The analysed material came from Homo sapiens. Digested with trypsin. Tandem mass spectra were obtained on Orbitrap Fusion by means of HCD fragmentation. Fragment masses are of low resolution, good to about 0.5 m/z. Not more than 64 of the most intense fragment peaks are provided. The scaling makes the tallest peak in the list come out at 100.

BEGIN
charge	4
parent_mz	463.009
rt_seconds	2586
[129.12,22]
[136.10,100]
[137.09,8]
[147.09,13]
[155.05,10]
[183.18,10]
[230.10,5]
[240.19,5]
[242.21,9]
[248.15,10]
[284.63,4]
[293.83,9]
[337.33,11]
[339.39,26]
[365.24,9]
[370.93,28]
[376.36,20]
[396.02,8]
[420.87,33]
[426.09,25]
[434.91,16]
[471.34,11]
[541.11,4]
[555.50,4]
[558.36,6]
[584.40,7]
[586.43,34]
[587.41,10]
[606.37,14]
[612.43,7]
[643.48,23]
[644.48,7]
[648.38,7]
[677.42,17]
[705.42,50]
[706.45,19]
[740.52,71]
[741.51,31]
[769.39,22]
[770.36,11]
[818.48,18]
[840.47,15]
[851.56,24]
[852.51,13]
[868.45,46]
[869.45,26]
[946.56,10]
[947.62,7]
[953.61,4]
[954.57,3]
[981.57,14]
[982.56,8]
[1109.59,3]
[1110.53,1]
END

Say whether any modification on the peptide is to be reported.
None to report.

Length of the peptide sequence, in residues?
It has 16 residues.

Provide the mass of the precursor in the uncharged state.
That works out to 1848.007 Da: (m/z − 1.00728) × 4.

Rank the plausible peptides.
YGMRFNVIQPGPIKTK - 0.99

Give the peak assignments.
y1-H2O = 129.12 | imm(Y) = 136.10 | y1 = 147.09 | y2-H2O = 230.10 | y2 = 248.15 | y5++ = 293.83 | y7++ = 370.93 | y3 = 376.36 | y8++ or b7++ = 434.91 | y4-H2O = 471.34 | y10++ = 541.11 | b9++ = 555.50 | y5 = 586.43 | y5 isotope = 587.41 | y6 = 643.48 | y6 isotope = 644.48 | y7 = 740.52 | y7 isotope = 741.51 | b6 = 769.39 | b6 isotope = 770.36 | a7 = 840.47 | b7 = 868.45 | b7 isotope = 869.45 | b8 or y9 = 981.57 | b9 = 1109.59 | b9 isotope = 1110.53

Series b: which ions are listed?
b6, b7 and b9.

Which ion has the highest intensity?
The identity of the m/z 136.10 peak is imm(Y): the immonium ion of tyrosine.

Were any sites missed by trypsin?
2, C-terminal to R4 and K14.